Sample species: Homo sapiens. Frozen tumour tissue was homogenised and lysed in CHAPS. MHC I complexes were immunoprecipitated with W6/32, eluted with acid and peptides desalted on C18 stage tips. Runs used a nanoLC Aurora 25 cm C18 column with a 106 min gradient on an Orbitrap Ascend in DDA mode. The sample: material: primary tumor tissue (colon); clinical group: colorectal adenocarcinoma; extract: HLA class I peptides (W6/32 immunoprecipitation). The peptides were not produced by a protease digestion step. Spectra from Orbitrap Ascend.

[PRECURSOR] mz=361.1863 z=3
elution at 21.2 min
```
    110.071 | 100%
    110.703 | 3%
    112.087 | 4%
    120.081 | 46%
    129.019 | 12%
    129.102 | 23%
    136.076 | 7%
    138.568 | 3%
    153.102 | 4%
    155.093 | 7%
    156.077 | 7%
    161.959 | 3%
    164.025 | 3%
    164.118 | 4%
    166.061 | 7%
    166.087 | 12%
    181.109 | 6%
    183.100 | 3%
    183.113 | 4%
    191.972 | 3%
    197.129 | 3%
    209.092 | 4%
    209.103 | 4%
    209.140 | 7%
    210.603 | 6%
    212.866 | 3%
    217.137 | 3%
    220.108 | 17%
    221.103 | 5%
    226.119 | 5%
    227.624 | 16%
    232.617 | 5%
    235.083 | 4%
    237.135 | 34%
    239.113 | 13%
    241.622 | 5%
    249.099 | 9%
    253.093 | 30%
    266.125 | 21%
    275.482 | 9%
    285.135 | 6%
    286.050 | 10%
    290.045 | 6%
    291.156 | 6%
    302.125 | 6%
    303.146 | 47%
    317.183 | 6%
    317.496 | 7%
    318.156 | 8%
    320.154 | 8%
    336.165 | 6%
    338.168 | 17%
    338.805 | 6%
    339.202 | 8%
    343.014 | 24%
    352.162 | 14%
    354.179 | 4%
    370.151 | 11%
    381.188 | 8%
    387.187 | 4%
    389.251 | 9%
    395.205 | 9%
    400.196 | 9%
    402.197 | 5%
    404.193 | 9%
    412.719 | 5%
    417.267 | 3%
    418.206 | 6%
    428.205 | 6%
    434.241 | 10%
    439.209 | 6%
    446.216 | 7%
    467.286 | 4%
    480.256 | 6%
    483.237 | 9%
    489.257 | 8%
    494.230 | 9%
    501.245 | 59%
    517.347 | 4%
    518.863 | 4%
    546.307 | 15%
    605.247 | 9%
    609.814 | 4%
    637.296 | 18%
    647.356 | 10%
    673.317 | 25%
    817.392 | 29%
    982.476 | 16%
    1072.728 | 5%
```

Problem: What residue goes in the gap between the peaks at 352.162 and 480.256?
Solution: Between the peaks lies a gap of 128.094, matching lysine (K), for which the residue mass is 128.095.

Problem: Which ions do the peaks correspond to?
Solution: 166.087 y1 +F, 303.146 y2 +H, 404.193 y3 +T, 501.245 y4 +P, 982.476 y8, 237.135 b2 +VH, 352.162 b3 +D, 480.256 b4 +K, 291.156 b5++ +T, 285.135 y2-H2O, 483.237 y4-H2O, 209.140 a2, 318.156 internal-PTH-H2O, 336.165 internal-PTH, 381.188 internal-HDK, 110.071 H immonium, 120.081 F immonium

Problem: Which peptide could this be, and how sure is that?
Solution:
- VHDKTPTHF 99%

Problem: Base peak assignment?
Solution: The peak at m/z 110.071 comes from H immonium, that is, the immonium ion of histidine.

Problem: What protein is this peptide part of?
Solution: Zinc finger protein 142 (ZNF142, P52746), residues 1250 to 1258.